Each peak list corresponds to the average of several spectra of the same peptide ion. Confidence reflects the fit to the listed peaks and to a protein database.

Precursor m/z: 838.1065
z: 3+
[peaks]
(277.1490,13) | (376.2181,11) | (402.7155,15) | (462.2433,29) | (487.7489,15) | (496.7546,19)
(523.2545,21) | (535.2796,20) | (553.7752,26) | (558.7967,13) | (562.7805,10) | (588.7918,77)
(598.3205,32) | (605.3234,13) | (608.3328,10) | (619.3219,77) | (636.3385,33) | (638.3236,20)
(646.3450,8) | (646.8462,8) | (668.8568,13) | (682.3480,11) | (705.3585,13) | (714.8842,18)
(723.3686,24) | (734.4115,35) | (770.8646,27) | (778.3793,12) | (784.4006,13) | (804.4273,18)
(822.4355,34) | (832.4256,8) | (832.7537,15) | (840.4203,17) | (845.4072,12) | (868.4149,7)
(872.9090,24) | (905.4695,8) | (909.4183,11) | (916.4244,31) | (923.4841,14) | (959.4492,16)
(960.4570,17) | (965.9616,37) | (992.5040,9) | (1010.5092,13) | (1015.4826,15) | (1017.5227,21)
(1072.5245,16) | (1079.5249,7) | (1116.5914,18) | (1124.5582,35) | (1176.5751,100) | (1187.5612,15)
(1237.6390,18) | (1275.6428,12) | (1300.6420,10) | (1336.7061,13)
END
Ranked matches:
  HGATGVISVTSNLVPGLMHSLMYK [confident]
Mods: none | From protein: 4-hydroxy-tetrahydrodipicolinate synthase, chloroplastic (P26259) | Residues: 270-293 | Protein's organism: Zea mays
Marked peaks: 402.72 [b9-H2O 2+], 462.24 [b10 2+], 496.75 [b11-H2O 2+], 523.25 [b6], 553.78 [b12-H2O 2+], 562.78 [b12 2+], 588.79 [y10 2+], 619.32 [b13 2+], 636.34 [b7], 638.32 [y11 2+], 668.86 [b14 2+], 705.36 [b8-H2O], 723.37 [b8], 778.38 [y6], 804.43 [b9-H2O], 822.44 [b9], 832.43 [p-NH3 3+], 832.75 [p-NH3 3+ isotope], 905.47 [b10-H2O], 909.42 [y7], 923.48 [b10], 992.50 [b11-H2O], 1010.51 [b11], 1079.52 [y9], 1124.56 [b12], 1176.58 [y10], 1237.64 [b13], 1275.64 [y11], 1336.71 [b14]

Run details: Sample organism: Zea mays. Fragmentation: CID.